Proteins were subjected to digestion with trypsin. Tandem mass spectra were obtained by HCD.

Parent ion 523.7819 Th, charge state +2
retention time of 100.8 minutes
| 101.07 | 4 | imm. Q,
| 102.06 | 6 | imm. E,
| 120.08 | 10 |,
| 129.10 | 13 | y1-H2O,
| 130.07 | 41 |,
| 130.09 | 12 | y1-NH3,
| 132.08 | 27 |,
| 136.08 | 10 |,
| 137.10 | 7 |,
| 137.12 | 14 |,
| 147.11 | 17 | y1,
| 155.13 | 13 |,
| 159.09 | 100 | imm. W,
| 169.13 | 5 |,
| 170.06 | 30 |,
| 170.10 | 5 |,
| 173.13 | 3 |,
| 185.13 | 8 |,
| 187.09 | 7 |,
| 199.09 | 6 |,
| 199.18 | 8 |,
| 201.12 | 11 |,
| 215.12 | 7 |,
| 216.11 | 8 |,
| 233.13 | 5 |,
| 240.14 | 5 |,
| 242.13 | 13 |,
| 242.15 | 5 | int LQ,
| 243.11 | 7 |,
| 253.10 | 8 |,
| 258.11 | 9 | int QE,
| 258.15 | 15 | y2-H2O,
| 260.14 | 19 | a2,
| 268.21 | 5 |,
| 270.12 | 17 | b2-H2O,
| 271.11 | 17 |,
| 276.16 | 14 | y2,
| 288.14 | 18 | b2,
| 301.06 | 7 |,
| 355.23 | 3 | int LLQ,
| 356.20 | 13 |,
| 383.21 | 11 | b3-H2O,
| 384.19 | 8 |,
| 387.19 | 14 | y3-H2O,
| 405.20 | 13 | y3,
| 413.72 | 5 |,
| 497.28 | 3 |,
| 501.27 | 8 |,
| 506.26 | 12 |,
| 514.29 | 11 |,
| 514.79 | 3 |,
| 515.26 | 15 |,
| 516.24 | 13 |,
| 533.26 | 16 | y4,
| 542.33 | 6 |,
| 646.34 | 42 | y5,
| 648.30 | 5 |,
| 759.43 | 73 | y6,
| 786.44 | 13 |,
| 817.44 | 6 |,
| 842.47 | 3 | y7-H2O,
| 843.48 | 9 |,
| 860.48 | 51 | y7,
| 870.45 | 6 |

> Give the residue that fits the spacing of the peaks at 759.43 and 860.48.
The spacing comes out at 101.05. That corresponds to threonine (T), residue mass 101.05.

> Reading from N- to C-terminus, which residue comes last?
Lysine, i.e. K.

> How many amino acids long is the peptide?
8 residues long.

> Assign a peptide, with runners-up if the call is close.
- WTLLQEQ[Deamidated]K: very strong, 99%

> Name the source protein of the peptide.
Keratin, type II cytoskeletal 7 (KRT7, P08729), residues 123 to 130.

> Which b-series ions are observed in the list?
b2.

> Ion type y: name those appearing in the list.
y1, y2, y3, y4, y5, y6 and y7.